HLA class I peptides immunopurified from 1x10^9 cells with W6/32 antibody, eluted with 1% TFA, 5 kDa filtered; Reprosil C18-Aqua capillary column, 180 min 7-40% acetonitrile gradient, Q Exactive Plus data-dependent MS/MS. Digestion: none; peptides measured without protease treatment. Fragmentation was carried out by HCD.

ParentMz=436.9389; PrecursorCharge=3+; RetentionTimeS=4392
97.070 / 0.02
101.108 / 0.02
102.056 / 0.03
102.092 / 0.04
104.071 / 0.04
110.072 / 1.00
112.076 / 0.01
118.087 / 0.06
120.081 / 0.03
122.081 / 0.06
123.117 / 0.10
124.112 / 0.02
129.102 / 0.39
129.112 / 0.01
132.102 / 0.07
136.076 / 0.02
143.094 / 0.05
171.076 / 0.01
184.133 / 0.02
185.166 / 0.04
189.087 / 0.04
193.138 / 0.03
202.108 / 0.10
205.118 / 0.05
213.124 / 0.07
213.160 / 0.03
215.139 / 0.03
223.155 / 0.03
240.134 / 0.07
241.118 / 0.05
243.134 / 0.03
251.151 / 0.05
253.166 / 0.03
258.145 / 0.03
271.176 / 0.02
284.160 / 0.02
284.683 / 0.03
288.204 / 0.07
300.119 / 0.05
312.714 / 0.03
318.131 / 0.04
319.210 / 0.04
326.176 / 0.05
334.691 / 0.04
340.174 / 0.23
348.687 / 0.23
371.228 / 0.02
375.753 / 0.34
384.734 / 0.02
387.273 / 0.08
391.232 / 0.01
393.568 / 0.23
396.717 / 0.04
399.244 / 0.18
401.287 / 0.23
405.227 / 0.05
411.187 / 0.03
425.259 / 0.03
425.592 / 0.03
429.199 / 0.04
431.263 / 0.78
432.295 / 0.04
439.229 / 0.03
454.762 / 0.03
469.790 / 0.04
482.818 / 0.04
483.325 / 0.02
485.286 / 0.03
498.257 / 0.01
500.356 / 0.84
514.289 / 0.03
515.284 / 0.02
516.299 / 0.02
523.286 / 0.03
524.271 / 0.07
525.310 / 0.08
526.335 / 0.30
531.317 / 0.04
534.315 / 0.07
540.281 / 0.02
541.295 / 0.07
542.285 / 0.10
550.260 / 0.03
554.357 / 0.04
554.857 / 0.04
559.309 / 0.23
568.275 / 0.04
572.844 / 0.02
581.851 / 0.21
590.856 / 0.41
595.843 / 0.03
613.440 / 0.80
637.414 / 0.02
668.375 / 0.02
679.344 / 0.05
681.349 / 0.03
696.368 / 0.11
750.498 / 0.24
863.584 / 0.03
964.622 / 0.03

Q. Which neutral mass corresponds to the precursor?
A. 1307.795 Da, where the mass equals 3 times (m/z − 1.00728).

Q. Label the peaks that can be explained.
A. {"132.102": "y1 +L", "288.204": "y2 +R", "401.287": "y3 +L", "500.356": "y4 +V", "613.440": "y5 +L", "750.498": "y6 +H", "375.753": "y6 2+", "863.584": "y7 +L", "432.295": "y7 2+", "964.622": "y8 +T", "482.818": "y8 2+", "526.335": "y9 2+ +S", "590.856": "y10 2+ +E", "258.145": "b2 +KE", "559.309": "b5 +STL", "696.368": "b6 +H", "348.687": "b6 2+", "405.227": "b7 2+ +L", "454.762": "b8 2+ +V", "271.176": "y2-NH3", "483.325": "y4-NH3", "581.851": "y10-H2O 2+", "240.134": "b2-H2O", "241.118": "b2-NH3", "429.199": "b4-NH3", "541.295": "b5-H2O", "542.285": "b5-NH3", "679.344": "b6-NH3", "340.174": "b6-NH3 2+", "396.717": "b7-NH3 2+", "101.108": "a1", "531.317": "a5", "668.375": "a6", "431.263": "prec-NH3 3+", "171.076": "internal ST-H2O", "185.166": "internal LV-CO", "189.087": "internal ST", "213.160": "internal LV", "215.139": "internal TL", "223.155": "internal LH-CO", "251.151": "internal LH", "300.119": "internal EST-H2O", "318.131": "internal EST", "439.229": "internal STLH", "102.056": "immonium E", "110.072": "immonium H", "129.112": "immonium R"}

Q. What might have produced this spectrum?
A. KESTLHLVLRL, 99%

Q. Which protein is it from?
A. Ubiquitin-ribosomal protein eL40 fusion protein (UBA52, P62987), residues 63 to 73 (other genes whose proteins hold it: 3).

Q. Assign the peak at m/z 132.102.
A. The peak at m/z 132.102 belongs to y1, i.e. the last residue (L), charge 1+.